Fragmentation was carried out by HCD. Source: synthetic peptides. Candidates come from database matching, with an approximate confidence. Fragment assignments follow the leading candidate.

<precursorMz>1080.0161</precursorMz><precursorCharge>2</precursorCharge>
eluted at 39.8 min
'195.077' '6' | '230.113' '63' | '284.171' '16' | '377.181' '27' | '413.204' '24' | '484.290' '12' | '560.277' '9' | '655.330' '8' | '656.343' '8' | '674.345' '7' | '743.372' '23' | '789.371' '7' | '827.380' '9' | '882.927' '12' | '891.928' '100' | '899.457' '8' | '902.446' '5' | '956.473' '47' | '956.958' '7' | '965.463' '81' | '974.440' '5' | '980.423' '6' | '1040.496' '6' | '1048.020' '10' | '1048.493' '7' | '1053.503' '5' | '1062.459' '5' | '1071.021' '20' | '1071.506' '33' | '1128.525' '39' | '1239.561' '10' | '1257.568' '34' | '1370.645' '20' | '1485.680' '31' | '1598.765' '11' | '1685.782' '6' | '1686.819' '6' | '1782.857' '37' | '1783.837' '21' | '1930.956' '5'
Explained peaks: y2 +HK at 284.171 | y4 +TV at 484.290 | y7 +GSD at 743.372 | y9 +GV at 899.457 | y10 +G at 956.473 | y11 +D at 1071.506 | y12 +G at 1128.525 | y13 +E at 1257.568 | y14 +I at 1370.645 | y15 +D at 1485.680 | y16 +L at 1598.765 | y17 +S at 1685.782 | y18 +P at 1782.857 | y18^2 at 891.928 | y19^2 +F at 965.463 | b2 +TQ at 230.113 | b3 +F at 377.181 | b6 +PSL at 674.345 | b7 +D at 789.371 | y11-H2O at 1053.503 | y13-H2O at 1239.561 | y18-H2O^2 at 882.927 | y19-NH3^2 at 956.958 | b6-H2O at 656.343 | internal-PSLD at 413.204 | internal-PSLDIE at 655.330
Candidates, best first:
1) TQFPSLDIEGDGGVGSDTVHK [0.99]
PTMs: none
Formula: C92H143N25O35
Share of listed intensity explained: 85%
Bond coverage: 14 of 20
Neutral mass: 2158.018 Da
Order not shown by the fragments: T1-Q2, G13-V14, G15-D17, T18-V19, H20-K21